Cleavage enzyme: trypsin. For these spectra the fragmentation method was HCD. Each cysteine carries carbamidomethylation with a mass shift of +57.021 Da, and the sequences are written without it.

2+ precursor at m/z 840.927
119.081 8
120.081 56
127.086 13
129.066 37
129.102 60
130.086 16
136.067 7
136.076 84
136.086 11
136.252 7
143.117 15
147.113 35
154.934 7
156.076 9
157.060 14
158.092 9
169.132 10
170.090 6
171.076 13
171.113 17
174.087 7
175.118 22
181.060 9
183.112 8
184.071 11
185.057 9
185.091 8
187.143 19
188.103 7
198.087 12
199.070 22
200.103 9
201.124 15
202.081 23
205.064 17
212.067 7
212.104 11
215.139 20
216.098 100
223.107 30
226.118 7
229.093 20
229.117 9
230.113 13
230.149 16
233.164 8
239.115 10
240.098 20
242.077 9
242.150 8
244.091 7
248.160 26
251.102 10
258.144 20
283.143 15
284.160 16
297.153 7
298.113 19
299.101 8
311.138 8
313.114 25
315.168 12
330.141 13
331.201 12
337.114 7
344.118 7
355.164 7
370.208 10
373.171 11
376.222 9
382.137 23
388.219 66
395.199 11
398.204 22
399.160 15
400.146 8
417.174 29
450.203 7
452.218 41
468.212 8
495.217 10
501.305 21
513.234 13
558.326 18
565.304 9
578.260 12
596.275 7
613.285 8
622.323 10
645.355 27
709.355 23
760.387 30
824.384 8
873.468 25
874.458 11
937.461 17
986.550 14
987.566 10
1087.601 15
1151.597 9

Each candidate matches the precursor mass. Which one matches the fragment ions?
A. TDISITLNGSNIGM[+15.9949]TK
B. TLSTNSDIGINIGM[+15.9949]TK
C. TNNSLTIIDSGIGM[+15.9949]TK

C, peptide TNNSLTIIDSGIGM[+15.9949]TK. b and y ions with a match: 5 for A, 6 for B and 13 for C.

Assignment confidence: very strong, 99%
Peak identities: y1-H2O at 129.102 | y1-NH3 at 130.086 | y1 at 147.113 | a2 at 188.103 | b2-H2O at 198.087 | b2-NH3 at 199.070 | b2 at 216.098 | y2-H2O at 230.149 | y2 at 248.160 | SGI internal at 258.144 | NSL-H2O internal at 297.153 | b3-NH3 at 313.114 | NSL internal at 315.168 | b3 at 330.141 | IDSG internal at 373.171 | y4-CH4SO at 388.219 | y3 at 395.199 | b4-H2O at 399.160 | b4-NH3 at 400.146 | b4 at 417.174 | y4 at 452.218 | y5-CH4SO at 501.305 | b5-NH3 at 513.234 | y6-CH4SO at 558.326 | y5 at 565.304 | b6-H2O at 613.285 | y6 at 622.323 | y7-CH4SO at 645.355 | y7 at 709.355 | y8-CH4SO at 760.387 | y8 at 824.384 | y9-CH4SO at 873.468 | y9 at 937.461 | y10-CH4SO at 986.550 | y11-CH4SO at 1087.601 | y11 at 1151.597